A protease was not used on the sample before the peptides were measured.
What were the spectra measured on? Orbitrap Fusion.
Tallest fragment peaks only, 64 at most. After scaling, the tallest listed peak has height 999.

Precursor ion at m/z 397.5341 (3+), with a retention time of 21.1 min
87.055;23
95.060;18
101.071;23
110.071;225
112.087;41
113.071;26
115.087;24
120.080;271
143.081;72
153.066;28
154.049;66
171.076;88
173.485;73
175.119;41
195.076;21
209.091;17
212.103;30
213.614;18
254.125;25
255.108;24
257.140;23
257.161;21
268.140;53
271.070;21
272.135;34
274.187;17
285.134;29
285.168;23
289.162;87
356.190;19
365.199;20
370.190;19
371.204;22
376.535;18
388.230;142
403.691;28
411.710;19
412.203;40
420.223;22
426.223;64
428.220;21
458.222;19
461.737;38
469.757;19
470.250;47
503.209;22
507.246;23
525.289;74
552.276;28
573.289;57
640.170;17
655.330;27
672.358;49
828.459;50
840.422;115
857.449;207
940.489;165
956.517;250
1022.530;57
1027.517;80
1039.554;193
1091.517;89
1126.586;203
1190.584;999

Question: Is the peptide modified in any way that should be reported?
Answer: Yes, the peptide is modified: oxidation on M2.

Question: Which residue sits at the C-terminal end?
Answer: Valine, written V.

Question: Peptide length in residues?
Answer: Residue count: 9.

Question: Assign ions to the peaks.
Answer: y2 (274.187), y3 (388.230), y4 (525.289), y5 (672.358), y6 (828.459), y7 (956.517), y8(2+) (552.276), y2-NH3 (257.161), y3-NH3 (371.204), y5-NH3 (655.330), y7-NH3(2+) (470.250), y8-CH4SO (1039.554), b2-CH4SO (171.076), prec (1190.584), imm. N (87.055), imm. Q (101.071), imm. H (110.071), imm. R-NH3 (112.087), imm. F (120.080)

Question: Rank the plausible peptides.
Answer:
  SM[Oxidation]QRFHNRV	very high, 99%

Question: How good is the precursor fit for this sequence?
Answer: Since the calculated m/z is 397.5331, the error works out to +2.5 ppm.

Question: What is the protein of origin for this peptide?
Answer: Pre-mRNA-processing-splicing factor 8 (PRPF8, Q6P2Q9), residues 1236 to 1244.

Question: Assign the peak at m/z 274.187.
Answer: Identity of m/z 274.187: y2 - the last 2 residues (RV), charge 1+.

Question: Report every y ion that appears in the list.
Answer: y2, y3, y4, y5, y6, y7 and y8.